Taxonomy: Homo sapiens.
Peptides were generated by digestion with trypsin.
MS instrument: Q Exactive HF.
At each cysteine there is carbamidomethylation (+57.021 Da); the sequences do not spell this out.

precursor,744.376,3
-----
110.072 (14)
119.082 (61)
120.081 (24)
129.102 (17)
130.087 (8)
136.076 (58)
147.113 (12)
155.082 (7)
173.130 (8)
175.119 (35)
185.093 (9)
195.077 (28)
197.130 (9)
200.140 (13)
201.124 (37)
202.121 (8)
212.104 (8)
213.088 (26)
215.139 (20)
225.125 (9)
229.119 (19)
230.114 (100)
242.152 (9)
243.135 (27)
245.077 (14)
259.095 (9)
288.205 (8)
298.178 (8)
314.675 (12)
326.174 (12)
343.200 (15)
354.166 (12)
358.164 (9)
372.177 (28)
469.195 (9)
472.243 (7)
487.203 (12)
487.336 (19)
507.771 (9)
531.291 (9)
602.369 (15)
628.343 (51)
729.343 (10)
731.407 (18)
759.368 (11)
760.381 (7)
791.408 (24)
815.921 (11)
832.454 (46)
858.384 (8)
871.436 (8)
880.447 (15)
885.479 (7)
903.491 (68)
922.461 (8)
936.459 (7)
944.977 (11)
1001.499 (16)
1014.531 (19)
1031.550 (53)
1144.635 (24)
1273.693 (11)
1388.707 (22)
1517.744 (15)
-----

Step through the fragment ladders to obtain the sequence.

Precursor neutral mass is 2230.106 Da (m/z 744.376, charge state 3+).

y fragments, read from the C-terminus, starting with one water and one proton (19.018):
y1 175.119: +156.101 = R
y2 288.205: +113.086 = L/I
y4 487.336: +199.131 = possibly A + K (order not shown)
y5 602.369: +115.033 = D
y6 731.407: +129.038 = E
y7 832.454: +101.047 = T
y8 903.491: +71.037 = A
y9 1031.550: +128.059 = Q
y10 1144.635: +113.085 = L/I
y11 1273.693: +129.058 = E
y12 1388.707: +115.014 = D
y13 1517.744: +129.037 = E
MH+ exceeds the last y ion by 713.37, corresponding to a stretch that the mass alone does not identify

b series, N-terminal end first, starting from the mass of a proton (1.007):
b2 230.114: +229.107 = possibly Q + T (order not shown)
b3 343.200: +113.086 = L/I
b4 472.243: +129.043 = E

Given the precursor mass, the b ion at 472.243 and the y ion at 1517.744 break bonds that are 242.13 apart: possibly E + L/I, or K + N (order not shown)

Partial sequence: [229.107 Da]LE[242.13 Da]EDELQATED[199.131 Da]LR. Mass does not tell L from I, so L stands for either.

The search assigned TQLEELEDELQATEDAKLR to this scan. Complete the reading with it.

TQ accounts for the 229.107 gap (calc. 229.106).
EL accounts for the 242.13 gap (calc. 242.127).
AK accounts for the 199.131 gap (calc. 199.132).
The whole peptide comes to 2230.096 Da, against 2230.106 measured.

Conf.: almost certain, 99%
Peak labels: y(1) 175.119, y(3)-17(2+) 200.140, a(2) 202.121, b(2)-18 212.104, b(2)-17 213.088, int(LE-28) 215.139, int(LE-18) 225.125, b(2) 230.114, int(QL) 242.152, int(LE) 243.135, int(ED) 245.077, int(EE) 259.095, y(2) 288.205, b(3)-17 326.174, b(3) 343.200, int(LEE-18) 354.166, int(LED) 358.164, int(LEE) 372.177, b(4) 472.243, int(ELED) 487.203, y(4) 487.336, y(9)-17(2+) 507.771, y(5) 602.369, y(11)-18(2+) 628.343, y(6) 731.407, y(13)(2+) 759.368, y(14)(2+) 815.921, y(7) 832.454, y(15)-18(2+) 871.436, y(15)(2+) 880.447, y(8)-18 885.479, y(8) 903.491, y(16)-17(2+) 936.459, y(17)(2+) 1001.499, y(9)-17 1014.531, y(9) 1031.550, y(10) 1144.635, y(11) 1273.693, y(12) 1388.707, y(13) 1517.744